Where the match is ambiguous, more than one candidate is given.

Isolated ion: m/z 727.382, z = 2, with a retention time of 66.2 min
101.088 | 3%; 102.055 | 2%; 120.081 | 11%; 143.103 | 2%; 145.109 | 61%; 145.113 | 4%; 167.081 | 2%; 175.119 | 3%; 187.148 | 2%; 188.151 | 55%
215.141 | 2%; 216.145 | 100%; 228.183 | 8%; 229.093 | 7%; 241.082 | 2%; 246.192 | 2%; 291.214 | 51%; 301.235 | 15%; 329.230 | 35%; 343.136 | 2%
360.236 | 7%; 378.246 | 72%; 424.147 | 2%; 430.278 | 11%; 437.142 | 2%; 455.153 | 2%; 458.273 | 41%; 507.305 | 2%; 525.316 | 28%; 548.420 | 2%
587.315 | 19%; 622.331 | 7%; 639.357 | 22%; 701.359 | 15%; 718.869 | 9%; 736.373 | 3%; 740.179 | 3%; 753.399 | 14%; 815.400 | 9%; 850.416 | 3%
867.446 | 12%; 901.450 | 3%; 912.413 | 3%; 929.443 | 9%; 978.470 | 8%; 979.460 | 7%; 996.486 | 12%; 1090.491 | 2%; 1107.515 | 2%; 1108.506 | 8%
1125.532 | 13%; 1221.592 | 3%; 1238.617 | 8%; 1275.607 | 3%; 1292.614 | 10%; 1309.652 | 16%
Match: [iTRAQ4plex]-AIEENNNFSK[iTRAQ4plex]
P(correct): 0.60
Alternative assignments: [iTRAQ4plex]-ALEENNNFSK[iTRAQ4plex], probability 0.35
I/L variants: identical fragment masses.
Measured neutral mass: 1452.749 Da
Ion assignments, assuming the first:
immonium E	102.055
immonium F	120.081
tag ion	145.109
a1	188.151
b1	216.145
NN internal	229.093
y1	291.214
a2	301.235
b2	329.230
NNN internal	343.136
y2-18	360.236
y2	378.246
a3	430.278
b3	458.273
y3-18	507.305
y3	525.316
b4	587.315
y4-17	622.331
y4	639.357
b5	701.359
precursor-17^2	718.869
y5-17	736.373
y5	753.399
b6	815.400
y6-17	850.416
y6	867.446
a7	901.450
b7-17	912.413
b7	929.443
y7-18	978.470
y7-17	979.460
y7	996.486
y8-18	1107.515
y8-17	1108.506
y8	1125.532
y9-17	1221.592
y9	1238.617

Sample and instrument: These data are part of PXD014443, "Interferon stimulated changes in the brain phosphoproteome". Organism(s): Mus musculus. Experimental condition: material: primary astrocytes; extract: singly phosphorylated peptides; fraction: 2. Protease: trypsin. Recorded on Q Exactive.